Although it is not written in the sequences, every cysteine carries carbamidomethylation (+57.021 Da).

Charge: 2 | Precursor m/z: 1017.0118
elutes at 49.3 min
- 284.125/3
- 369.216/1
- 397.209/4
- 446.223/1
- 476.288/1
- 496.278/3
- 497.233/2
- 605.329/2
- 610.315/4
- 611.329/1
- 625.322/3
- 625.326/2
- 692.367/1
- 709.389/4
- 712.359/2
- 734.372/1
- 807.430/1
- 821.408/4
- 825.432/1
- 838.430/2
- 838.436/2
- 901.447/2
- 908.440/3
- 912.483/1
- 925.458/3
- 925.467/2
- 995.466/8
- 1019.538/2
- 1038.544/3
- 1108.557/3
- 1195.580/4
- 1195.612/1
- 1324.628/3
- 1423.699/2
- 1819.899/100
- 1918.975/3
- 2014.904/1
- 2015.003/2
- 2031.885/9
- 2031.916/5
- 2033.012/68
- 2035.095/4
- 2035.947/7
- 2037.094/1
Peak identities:
284.13	int PGE
397.21	int PGEI
476.29	y4
496.28	int PGEIV
497.23	b5
605.33	y5
610.32	b6
625.32	int PGEIVE
692.37	b7-NH3
709.39	b7
712.36	y13²⁺
734.37	y6
821.41	y7
838.43	b8
901.45	y17-H2O²⁺
908.44	y8
925.47	b9
995.47	y9
1038.54	b10
1108.56	y10
1195.58	y11
1324.63	y12
1423.70	y13
1819.90	y17
1918.98	y18
2033.01	precursor
Best hit: NVPGEIVESLSSSEESITR
Confidence in the match: 99%
Also possible: none found
PTMs: none
Theoretical neutral mass: 2031.9960 Da
Precursor mass error: +6.4 ppm
Explained intensity: 83%
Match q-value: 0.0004
Organism: Bos taurus
Observed mass: 2032.009 Da
Termini: one end was not made by the enzyme
Order not fixed by the main ion series: P3-E5, S16-R19

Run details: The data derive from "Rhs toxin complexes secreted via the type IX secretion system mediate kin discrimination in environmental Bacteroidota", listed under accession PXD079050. Sample source (organism): Chryseobacterium nematophagum. Sample details: material: culture supernatant (secreted proteins); time: overnight culture; extract: TCA precipitation. The peptides result from digestion with trypsin. Tandem mass spectra were obtained on timsTOF HT.